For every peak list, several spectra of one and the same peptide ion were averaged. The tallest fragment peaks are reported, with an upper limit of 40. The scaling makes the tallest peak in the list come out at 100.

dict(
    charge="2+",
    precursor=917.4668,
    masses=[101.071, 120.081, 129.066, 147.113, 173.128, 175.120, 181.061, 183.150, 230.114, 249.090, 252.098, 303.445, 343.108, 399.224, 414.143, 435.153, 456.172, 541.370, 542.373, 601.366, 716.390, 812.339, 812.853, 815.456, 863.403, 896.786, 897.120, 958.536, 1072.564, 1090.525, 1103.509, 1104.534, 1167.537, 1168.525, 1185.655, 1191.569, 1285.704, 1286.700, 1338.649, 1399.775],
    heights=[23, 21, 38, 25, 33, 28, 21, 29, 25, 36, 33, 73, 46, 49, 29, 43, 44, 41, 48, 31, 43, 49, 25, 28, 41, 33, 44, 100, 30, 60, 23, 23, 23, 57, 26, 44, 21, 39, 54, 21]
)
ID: M(+15.99)TDALTLN(+0.98)AAVN(+0.98)NLLNK - 80% or M(+15.99)TDALTLN(+0.98)AAVNNLLN(+0.98)K - 10% or M(+15.99)TDALTLN(+0.98)AAVNN(+0.98)LLNK - 5%
The fragments leave the site open.
Peak labels, assuming the first: 147.113 -> y1, 601.366 -> y5, 716.390 -> y6, 815.456 -> y7, 1072.564 -> y10, 1185.655 -> y11, 1286.700 -> y12, 1399.775 -> y13, 249.090 -> b2, 435.153 -> b4

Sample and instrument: Organism of origin: Escherichia coli. Acquired with HCD fragmentation.